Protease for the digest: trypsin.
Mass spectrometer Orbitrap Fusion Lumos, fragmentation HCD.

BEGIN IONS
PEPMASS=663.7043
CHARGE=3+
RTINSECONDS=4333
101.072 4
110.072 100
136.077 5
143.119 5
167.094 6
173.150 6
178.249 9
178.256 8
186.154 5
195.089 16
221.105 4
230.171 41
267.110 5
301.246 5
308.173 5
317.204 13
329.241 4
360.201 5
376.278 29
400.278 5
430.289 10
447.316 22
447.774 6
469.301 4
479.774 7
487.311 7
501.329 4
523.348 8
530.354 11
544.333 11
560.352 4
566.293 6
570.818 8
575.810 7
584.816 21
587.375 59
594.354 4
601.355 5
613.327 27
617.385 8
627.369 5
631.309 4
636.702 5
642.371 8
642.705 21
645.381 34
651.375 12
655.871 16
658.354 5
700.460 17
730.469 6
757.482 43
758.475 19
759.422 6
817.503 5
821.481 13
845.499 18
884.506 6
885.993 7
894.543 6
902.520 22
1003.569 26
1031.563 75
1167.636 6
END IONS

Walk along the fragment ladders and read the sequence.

The precursor ion (m/z 663.7043, charge 3+) has a neutral mass of 1988.091 Da.

In the y series, reading runs from the C-terminus and begins at water plus a proton (19.018):
y1 376.278: +357.260 = K(+229.16)
y2 447.316: +71.038 = A
y3 594.354: +147.038 = M(+15.99)
y4 651.375: +57.021 = G
y6 821.481: +170.106 = a gap (could be A + V, or G + L/I, in either order)
Step from the final y ion to the whole peptide (MH+): 1167.62 = a stretch of undetermined residues

For the b series, read from the N-terminus and start from a proton (1.007):
b1 317.204: +316.197 = S with the terminal +229.16
b2 430.289: +113.085 = L/I
b3 487.311: +57.022 = G
b4 544.333: +57.022 = G
b5 645.381: +101.048 = T
b7 845.499: +200.118 = a gap (could be L/I + S, or T + V, in either order)
b8 902.520: +57.021 = G
b9 1031.563: +129.043 = E

The complement of y 821.481 lies 137.06 from b 1031.563: H

These singly charged ions give only part of the sequence: [+229.1629]-SLGGT{200.118}GEH{170.106}GM[+15.9949]AK[+229.1629]. L stands for leucine or isoleucine, which have the same mass.

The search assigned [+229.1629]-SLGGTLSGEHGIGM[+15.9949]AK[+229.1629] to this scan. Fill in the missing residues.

200.118 = LS (calculated 200.116)
170.106 = GI (calculated 170.106)
Total: 1988.077 Da calculated, 1988.091 Da from the precursor.

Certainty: 99%
Labelled peaks: 110.07 imm. H, 167.09 internal-HG-CO, 195.09 internal-HG, 230.17 intact tag, 267.11 internal-EH, 308.17 internal-HGI, 317.20 b1, 376.28 y1, 430.29 b2, 447.32 y2, 447.77 y7-CH4SO++, 469.30 b3-H2O, 479.77 y7++, 487.31 b3, 530.35 y3-CH4SO, 544.33 b4, 575.81 b10-H2O++, 584.82 b10++, 587.38 y4-CH4SO, 594.35 y3, 613.33 b11++, 617.39 a5, 627.37 b5-H2O, 642.37 prec-CH4SO+++, 645.38 b5, 651.38 y4, 700.46 y5-CH4SO, 757.48 y6-CH4SO, 817.50 a7, 821.48 y6, 845.50 b7, 884.51 b8-H2O, 894.54 y7-CH4SO, 902.52 b8, 1003.57 a9, 1031.56 b9, 1167.64 y10-CH4SO